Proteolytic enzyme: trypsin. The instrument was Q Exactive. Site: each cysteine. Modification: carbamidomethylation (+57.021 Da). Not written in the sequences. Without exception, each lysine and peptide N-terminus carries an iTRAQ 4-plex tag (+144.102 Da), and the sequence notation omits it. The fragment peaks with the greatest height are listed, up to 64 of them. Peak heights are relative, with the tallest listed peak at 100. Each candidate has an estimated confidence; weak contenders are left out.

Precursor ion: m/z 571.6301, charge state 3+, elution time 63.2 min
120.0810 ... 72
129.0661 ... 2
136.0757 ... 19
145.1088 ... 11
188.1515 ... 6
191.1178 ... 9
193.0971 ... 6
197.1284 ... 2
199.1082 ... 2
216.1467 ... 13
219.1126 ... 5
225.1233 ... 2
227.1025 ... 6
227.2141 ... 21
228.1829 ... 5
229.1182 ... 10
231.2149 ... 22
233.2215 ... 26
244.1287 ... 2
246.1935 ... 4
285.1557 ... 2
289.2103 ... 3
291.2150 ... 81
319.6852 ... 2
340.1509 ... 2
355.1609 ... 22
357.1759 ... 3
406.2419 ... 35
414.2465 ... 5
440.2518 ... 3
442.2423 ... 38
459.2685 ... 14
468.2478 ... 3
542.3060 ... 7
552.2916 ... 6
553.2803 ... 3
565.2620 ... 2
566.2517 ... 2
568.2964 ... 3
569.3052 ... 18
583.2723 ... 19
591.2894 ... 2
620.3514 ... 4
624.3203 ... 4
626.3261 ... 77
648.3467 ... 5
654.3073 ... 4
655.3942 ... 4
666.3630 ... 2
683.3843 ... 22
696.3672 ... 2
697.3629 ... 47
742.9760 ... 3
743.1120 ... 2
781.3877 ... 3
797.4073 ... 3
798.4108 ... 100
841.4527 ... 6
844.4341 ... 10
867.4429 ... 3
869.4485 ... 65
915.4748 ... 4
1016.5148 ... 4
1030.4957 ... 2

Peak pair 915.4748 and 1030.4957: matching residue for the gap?
The step is 115.0209; aspartate (D) has residue mass 115.0269 and matches it.

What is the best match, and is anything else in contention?
APEQLDAFAGYDK 99%

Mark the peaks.
120.08  Imm-F
129.07  int(AG)
136.08  Imm-Y
145.11  intact tag
188.15  a1
191.12  int(AF-CO)
199.11  int(PE-CO)
216.15  b1
219.11  int(AF)
227.10  int(PE)
229.12  int(LD)
285.16  y3 2+
291.22  y1
355.16  int(PEQ)
357.18  int(QLD)
406.24  y2
414.25  a3
442.24  b3
468.25  int(PEQL)
552.29  b4-H2O
569.31  y3
583.27  int(PEQLD)
626.33  y4
654.31  int(PEQLDA)
655.39  a5
666.36  b5-NH3
683.38  b5
697.36  y5
781.39  b6-NH3
798.41  b6
841.45  a7
844.43  y6
869.45  b7
915.47  y7
1016.51  b8
1030.50  y8

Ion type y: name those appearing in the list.
y1, y2, y3, y4, y5, y6, y7 and y8.